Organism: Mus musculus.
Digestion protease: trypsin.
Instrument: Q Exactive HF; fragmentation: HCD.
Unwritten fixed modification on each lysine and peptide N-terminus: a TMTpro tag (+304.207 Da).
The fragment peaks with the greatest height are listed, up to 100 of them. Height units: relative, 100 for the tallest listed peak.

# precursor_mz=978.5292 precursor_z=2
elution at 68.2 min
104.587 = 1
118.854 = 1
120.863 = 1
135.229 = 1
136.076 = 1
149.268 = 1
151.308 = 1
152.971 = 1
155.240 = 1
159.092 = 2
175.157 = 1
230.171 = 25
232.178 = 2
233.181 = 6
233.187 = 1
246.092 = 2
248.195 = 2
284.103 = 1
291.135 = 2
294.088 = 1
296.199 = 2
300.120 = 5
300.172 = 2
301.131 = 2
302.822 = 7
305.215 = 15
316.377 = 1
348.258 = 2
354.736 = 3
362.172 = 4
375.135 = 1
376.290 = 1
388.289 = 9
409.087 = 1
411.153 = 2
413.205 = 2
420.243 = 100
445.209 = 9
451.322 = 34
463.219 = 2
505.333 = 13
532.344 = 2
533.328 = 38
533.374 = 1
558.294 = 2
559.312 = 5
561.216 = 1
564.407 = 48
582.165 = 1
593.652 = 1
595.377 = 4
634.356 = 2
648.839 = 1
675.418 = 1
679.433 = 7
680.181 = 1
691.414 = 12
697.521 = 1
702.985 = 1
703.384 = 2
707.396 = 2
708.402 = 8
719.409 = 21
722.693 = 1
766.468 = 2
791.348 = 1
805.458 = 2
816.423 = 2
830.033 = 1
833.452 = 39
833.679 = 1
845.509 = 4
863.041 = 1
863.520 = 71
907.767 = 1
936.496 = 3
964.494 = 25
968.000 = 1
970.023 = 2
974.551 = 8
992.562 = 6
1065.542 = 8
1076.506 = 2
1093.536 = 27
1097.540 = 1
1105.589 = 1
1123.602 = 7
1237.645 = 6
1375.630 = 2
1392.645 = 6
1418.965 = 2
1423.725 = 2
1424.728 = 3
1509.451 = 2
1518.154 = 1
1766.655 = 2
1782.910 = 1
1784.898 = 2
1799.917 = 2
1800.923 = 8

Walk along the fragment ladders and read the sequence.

The precursor ion at m/z 978.5292 carries charge 2+, so its neutral mass is 1955.044 Da.

y ions, from the C-terminus, starting at water plus a proton (19.018):
y1 451.322: +432.304 = K(+304.21)
y2 564.407: +113.085 = L/I
y3 679.433: +115.026 = D
y4 766.468: +87.035 = S
y5 863.520: +97.052 = P
y6 992.562: +129.042 = E
y7 1123.602: +131.040 = M
y8 1237.645: +114.043 = N
y9 1423.725: +186.080 = W
End of the y ladder to MH+: 532.33 = perhaps D + L/I, or E + V, after taking off the terminal +304.21 (order unknown)

b ladder, starting at 1.007 for a proton, read from the N-terminus:
b1 420.243: +419.236 = D with the terminal +304.21
b2 533.328: +113.085 = L/I
b3 719.409: +186.081 = W
b4 833.452: +114.043 = N
b5 964.494: +131.042 = M
b6 1093.536: +129.042 = E
b? 1392.645: +299.109 = residues not identified by this step
How far from the last b ion to MH+ minus water? 545.40 = perhaps K(+304.21) + L/I (order unknown)

Peptide match DIWNMEPSDLK; calc. mass 1955.032 Da. Telling L from I takes more than these masses.

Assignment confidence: very high
Fragment ions: immonium W (159.092), NM internal (246.092), PSD internal (300.120), IW internal (300.172), WN internal (301.131), tag ion (305.215), NME internal (375.135), PSDL internal (413.205), b1 (420.243), y1 (451.322), a2 (505.333), b2 (533.328), WNME internal (561.216), y2 (564.407), y3 (679.433), a3 (691.414), b3 (719.409), y4 (766.468), a4 (805.458), b4-NH3 (816.423), b4 (833.452), y5-H2O (845.509), y5 (863.520), a5 (936.496), b5 (964.494), precursor-NH3(2+) (970.023), y6-H2O (974.551), y6 (992.562), a6 (1065.542), b6-NH3 (1076.506), b6 (1093.536), y7-H2O (1105.589), y7 (1123.602), y8 (1237.645), b9-NH3 (1375.630), b9 (1392.645), y9 (1423.725), y9 M+1 (1424.728)